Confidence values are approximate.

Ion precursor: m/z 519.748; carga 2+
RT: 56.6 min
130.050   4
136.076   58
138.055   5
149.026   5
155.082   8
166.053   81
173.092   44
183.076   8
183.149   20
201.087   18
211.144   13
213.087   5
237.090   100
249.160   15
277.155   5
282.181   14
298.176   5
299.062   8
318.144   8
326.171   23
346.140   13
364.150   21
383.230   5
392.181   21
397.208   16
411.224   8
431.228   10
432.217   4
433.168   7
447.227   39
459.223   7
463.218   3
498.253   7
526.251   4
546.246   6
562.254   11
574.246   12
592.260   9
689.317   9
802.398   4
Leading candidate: EAYIDPIAM(ox) - near certain, 99%
Modified residues: oxidation on M9; Molecular formula: C46H71N9O16S; Explained intensity: 88%; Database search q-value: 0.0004; Protein: Linker for activation of T-cells family member 2 (LAT2, Q9GZY6); Species: Homo sapiens; Neutral mass: 1037.481 Da; Stretches of unproven order: E1-A2
Ions assigned:
136.076	imm(Y)
166.053	y1
173.092	a2
183.076	b2-18
183.149	internal PI-28
201.087	b2
211.144	internal PI
213.087	internal DP
237.090	y2
249.160	internal YI-28
277.155	internal YI
282.181	internal PIA
326.171	internal IDP
346.140	b3-18
364.150	b3
383.230	y4-64
392.181	internal YID
397.208	internal DPIA
447.227	y4
459.223	b4-18
463.218	internal AYID
498.253	y5-64
562.254	y5
574.246	b5-18
592.260	b5
689.317	b6
802.398	b7

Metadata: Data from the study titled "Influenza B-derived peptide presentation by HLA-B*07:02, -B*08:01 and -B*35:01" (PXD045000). Sample: Homo sapiens. Recorded for this sample: strain: C1R.B*35:01; material: B-lymphoblastoid cells; genotype: transfected with HLA-B*35:01; treatment: uninfected; extract: HLA class I peptides immunopurified with W6/32 antibody; fraction: pool 4. The peptides were analyzed without enzymatic digestion. Instrument of acquisition: Q Exactive.